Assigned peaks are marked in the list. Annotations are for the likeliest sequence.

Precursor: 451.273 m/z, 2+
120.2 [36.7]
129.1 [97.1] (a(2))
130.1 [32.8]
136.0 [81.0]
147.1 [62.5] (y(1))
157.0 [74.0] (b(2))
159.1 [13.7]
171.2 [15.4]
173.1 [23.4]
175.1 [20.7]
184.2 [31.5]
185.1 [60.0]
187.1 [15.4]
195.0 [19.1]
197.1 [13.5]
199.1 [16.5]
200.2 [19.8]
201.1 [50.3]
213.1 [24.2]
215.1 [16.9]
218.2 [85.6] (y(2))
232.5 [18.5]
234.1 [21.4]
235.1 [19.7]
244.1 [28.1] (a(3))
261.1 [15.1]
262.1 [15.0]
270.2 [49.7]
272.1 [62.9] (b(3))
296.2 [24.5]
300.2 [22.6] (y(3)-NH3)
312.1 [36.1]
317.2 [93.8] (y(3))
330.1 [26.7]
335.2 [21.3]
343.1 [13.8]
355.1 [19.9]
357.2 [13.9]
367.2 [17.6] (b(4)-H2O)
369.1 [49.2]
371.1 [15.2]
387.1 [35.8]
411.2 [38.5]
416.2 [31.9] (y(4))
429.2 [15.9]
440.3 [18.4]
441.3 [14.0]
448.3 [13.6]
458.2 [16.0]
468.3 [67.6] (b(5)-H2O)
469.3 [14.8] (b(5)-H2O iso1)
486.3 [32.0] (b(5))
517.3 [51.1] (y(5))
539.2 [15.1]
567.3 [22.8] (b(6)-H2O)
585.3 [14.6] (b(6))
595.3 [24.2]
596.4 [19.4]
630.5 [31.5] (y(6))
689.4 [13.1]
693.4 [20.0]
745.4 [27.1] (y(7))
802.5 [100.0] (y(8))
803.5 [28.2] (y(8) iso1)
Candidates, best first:
1. VGN(deam)LTVVAK	firm
Chemical formula: C40H72N10O13; Intensity explained: 47%; Bonds covered: 8 of 8; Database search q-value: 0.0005

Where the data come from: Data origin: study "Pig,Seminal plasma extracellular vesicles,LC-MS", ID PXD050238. Taxon: Sus scrofa domesticus. Experimental condition: strain: Yorkshire; material: seminal plasma extracellular vesicles; extract: ultracentrifugation-isolated vesicles, urea lysis, FASP trypsin digest. Protein digestion was performed with trypsin. Fragmentation by HCD; spectra measured on Orbitrap Fusion. MS2 resolution: low (0.5 m/z tolerance).